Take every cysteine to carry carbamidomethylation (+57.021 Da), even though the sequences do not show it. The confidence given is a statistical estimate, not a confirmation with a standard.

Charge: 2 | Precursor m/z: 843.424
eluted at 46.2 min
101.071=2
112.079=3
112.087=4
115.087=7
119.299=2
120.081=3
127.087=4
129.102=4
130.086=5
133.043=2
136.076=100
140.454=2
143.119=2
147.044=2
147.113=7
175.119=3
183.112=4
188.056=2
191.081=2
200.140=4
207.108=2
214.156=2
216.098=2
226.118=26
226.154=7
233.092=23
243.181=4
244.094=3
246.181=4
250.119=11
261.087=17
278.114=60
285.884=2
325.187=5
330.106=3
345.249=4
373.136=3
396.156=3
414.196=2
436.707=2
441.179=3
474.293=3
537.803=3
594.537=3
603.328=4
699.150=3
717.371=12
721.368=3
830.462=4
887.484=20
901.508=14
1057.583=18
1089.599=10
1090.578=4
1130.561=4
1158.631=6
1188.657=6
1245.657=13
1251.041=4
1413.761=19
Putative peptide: YNYSTGLGLNEEVVK
Confidence: 0.99
Alternative assignments: none
Modified residues: none | Molecular formula: C75H116N18O26 | Calculated monoisotopic mass: 1684.8308 Da | Matched intensity: 61% | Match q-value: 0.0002 | Stretches of unproven order: Y1-N2, G6-L7
Peaks accounted for: 129.102 y(1)-18; 130.086 y(1)-17; 136.076 imm. Y; 147.113 y(1); 216.098 int. NE-28; 244.094 int. NE; 246.181 y(2); 250.119 a(2); 261.087 b(2)-17; 278.114 b(2); 345.249 y(3); 373.136 int. NEE; 414.196 int. GLNE; 441.179 b(3); 474.293 y(4); 603.328 y(5); 717.371 y(6); 830.462 y(7); 887.484 y(8); 1057.583 y(10); 1158.631 y(11); 1245.657 y(12)

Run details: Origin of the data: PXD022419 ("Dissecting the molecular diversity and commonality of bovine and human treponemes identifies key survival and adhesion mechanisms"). Sample details: organism: Treponema pedis; material: cell pellet. Enzyme used for proteolysis: trypsin. Acquired on Q Exactive.